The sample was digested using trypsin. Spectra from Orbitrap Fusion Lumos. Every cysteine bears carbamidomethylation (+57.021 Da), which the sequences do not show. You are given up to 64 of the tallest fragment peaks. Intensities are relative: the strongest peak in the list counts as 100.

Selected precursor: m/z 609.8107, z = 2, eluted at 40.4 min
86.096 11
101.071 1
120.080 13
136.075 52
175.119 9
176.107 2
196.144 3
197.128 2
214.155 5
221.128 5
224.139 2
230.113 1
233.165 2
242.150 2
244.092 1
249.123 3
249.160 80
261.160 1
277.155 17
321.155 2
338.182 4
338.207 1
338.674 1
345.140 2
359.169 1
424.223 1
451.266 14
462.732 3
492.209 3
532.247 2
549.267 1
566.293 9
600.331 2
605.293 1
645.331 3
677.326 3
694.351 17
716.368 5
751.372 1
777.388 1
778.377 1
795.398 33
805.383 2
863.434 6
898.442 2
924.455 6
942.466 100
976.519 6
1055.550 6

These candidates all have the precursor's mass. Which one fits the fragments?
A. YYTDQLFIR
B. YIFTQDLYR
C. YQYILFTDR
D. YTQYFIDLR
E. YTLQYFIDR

(B)

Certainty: confident, 99%
Identified fragments: 86.096 imm L/I; 101.071 imm Q; 120.080 imm F; 136.075 imm Y; 175.119 y(1); 221.128 internal-FT-CO; 230.113 internal-TQ; 233.165 internal-IF-CO; 244.092 internal-QD; 249.123 internal-FT; 249.160 a(2); 261.160 internal-IF; 277.155 b(2); 321.155 y(2)-NH3; 338.182 y(2); 338.674 y(5)-H2O 2+; 345.140 internal-TQD; 424.223 b(3); 451.266 y(3); 462.732 y(7)-H2O 2+; 492.209 internal-FTQD; 549.267 y(4)-NH3; 566.293 y(4); 677.326 y(5)-NH3; 694.351 y(5); 777.388 y(6)-H2O; 778.377 y(6)-NH3; 795.398 y(6); 863.434 b(7)-H2O; 924.455 y(7)-H2O; 942.466 y(7); 1055.550 y(8)
Likely co-fragmented peptide: QILFALNQDR [z=2] - 242.150 b(2); 532.247 y(4); 645.331 y(5); 716.368 y(6); 976.519 y(8)